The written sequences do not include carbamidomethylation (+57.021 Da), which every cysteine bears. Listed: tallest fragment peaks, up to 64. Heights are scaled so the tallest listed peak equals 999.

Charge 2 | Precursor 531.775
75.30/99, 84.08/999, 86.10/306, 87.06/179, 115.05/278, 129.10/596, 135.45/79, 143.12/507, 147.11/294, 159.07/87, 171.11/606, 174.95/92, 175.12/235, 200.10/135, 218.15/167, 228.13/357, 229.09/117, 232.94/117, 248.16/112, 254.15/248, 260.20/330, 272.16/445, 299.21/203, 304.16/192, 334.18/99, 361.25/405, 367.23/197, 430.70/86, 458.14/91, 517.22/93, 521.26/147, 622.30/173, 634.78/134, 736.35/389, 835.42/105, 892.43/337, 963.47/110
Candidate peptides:
- VAGVNTSTDAK (confidence 99%)
PTMs: none
Theoretical neutral mass: 1061.5353 Da
Source protein: Uncharacterized protein SAV0385 (SAV0385, P60854)
Residues: 194-204
Taxon: Staphylococcus aureus
Order not fixed by the main ion series: S7-D9
Marked peaks:
75.30/99 <?>, 84.08/999 <immonium K-NH3>, 86.10/306 <?>, 87.06/179 <immonium N>, 115.05/278 <?>, 129.10/596 <y1-H2O>, 135.45/79 <?>, 143.12/507 <a2>, 147.11/294 <y1>, 159.07/87 <?>, 171.11/606 <b2>, 174.95/92 <?>, 175.12/235 <?>, 200.10/135 <?>, 218.15/167 <y2>, 228.13/357 <b3>, 229.09/117 <?>, 232.94/117 <?>, 248.16/112 <?>, 254.15/248 <?>, 260.20/330 <?>, 272.16/445 <?>, 299.21/203 <?>, 304.16/192 <?>, 334.18/99 <?>, 361.25/405 <?>, 367.23/197 <?>, 430.70/86 <?>, 458.14/91 <?>, 517.22/93 <?>, 521.26/147 <y5>, 622.30/173 <y6>, 634.78/134 <?>, 736.35/389 <y7>, 835.42/105 <y8>, 892.43/337 <y9>, 963.47/110 <y10>

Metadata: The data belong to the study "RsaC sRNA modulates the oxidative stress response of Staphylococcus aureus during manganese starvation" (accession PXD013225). This sample is of Staphylococcus aureus origin. Conditions of this sample: material: cytoplasmic proteins; method: label-free nanoLC-MS/MS. Proteolysis: trypsin.